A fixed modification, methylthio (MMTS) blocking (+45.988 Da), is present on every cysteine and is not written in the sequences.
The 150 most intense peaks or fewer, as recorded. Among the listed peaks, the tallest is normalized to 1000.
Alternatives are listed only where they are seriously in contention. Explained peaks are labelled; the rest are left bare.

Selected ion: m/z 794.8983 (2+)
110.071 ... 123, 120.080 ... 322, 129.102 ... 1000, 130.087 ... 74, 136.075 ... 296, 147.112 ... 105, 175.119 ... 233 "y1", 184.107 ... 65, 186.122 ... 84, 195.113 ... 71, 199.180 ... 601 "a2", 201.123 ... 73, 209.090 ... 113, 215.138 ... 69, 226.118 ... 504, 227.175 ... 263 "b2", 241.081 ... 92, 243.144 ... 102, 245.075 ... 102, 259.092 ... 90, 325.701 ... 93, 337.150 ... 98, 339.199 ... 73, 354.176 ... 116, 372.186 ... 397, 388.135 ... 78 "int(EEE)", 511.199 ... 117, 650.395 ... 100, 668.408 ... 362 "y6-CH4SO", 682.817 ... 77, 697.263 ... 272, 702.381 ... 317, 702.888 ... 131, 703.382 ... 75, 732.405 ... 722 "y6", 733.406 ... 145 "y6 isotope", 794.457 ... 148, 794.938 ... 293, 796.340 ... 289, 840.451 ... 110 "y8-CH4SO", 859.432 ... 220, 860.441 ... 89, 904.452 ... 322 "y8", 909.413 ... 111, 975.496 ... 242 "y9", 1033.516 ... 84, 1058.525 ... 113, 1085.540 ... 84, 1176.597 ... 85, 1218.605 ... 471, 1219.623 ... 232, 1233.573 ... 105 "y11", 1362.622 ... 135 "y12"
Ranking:
1. IIEEEAGDPM[Oxidation]SILR: 0.90
Modified residues: oxidation on M10
Elemental formula: C67H113N17O25S
Calculated mass: 1587.7814 Da
Observed mass: 1587.782 Da
Residues whose order the peaks leave open: G7-D8, P9-L13

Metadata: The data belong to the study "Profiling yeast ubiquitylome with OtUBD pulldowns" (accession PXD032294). The sample comes from Saccharomyces cerevisiae. Recorded for this sample: material: whole cell lysate, affinity pulldown eluate; medium: YPD; time: mid-exponential phase. Proteolysis: trypsin. Acquired on Q Exactive.